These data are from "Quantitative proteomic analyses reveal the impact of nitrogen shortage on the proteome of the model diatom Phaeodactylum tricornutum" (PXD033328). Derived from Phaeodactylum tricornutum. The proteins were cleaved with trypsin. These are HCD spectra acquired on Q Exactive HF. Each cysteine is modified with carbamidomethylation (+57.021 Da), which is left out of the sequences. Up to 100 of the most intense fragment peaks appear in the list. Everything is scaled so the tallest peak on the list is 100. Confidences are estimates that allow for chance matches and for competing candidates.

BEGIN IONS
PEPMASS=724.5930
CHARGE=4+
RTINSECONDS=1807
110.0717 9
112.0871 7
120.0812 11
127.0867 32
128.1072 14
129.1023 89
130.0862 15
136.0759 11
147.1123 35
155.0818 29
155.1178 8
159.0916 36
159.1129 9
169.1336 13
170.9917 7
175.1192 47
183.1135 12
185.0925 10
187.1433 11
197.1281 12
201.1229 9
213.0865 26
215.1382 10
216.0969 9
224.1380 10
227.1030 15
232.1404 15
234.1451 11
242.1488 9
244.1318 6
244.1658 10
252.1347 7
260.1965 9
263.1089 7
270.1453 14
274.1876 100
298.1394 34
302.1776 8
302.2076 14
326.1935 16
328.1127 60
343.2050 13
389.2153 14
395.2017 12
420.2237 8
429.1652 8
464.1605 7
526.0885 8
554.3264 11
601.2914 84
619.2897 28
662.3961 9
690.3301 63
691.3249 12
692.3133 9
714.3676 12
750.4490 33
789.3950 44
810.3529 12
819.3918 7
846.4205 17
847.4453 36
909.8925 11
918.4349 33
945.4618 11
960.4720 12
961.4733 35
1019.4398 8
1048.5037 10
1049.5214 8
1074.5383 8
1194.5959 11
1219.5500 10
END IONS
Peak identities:
mz,ion
175.12,y1+
274.19,y2+
389.22,y3+
601.29,y5+
714.37,y6+
909.89,y16++
129.10,b2++
242.15,b4++
554.33,b5+
326.19,b6++
750.45,b7+
298.14,PEA internal
328.11,PDD internal
112.09,imm. R-NH3
Top hit: KKPEAPVPDDTVDDNDSDDKIPDDVR (prob. 90%)
Modified residues: none; Calculated monoisotopic mass: 2894.3418 Da; Mass error: +0.4 ppm; Share of listed intensity explained: 37%; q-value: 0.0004; Taxon: Phaeodactylum tricornutum; Observed mass: 2894.343 Da